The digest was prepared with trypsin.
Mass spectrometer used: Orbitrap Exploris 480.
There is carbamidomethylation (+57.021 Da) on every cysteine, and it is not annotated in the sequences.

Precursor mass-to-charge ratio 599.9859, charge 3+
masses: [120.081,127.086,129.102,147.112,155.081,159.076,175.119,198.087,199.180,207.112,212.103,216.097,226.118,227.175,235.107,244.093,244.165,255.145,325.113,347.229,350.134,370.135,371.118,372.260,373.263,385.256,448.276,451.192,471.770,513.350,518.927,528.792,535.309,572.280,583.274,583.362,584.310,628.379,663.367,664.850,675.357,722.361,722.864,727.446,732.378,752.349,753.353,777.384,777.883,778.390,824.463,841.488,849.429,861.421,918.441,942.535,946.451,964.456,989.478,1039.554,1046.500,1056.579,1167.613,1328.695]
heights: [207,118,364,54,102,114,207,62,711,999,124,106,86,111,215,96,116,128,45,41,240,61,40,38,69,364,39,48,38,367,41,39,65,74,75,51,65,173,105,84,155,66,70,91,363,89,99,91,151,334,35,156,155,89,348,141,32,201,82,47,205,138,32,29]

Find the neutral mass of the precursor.
1796.936 Da, i.e. (m/z − 1.00728) × 3.

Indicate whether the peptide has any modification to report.
No modification to report.

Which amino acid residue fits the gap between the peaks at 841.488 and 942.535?
Between the peaks lies a gap of 101.047, matching threonine (T), for which the residue mass is 101.048.

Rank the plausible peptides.
LIQDGSQNTNVDKPLR [99%]

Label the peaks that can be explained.
175.119 y1
199.180 a2
227.175 b2
385.256 y3
471.770 y8²⁺
513.350 y4
528.792 y9²⁺
584.310 y10-NH3²⁺
628.379 y5
664.850 y12²⁺
722.361 y13²⁺
722.864 y13²⁺ M+1
727.446 y6
777.384 y14-H2O²⁺
777.883 y14-NH3²⁺
824.463 y7-NH3
841.488 y7
942.535 y8
1039.554 y9-NH3
1056.579 y9
1167.613 y10-NH3
1328.695 y12

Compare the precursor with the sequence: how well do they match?
Error in ppm: -1.2 (calculated m/z 599.9866).

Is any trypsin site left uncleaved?
It has none.

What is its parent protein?
Far upstream element-binding protein 2 (KHSRP, Q92945, Homo sapiens), residues 269 to 284; the same sequence is also encoded elsewhere (other genes: 1).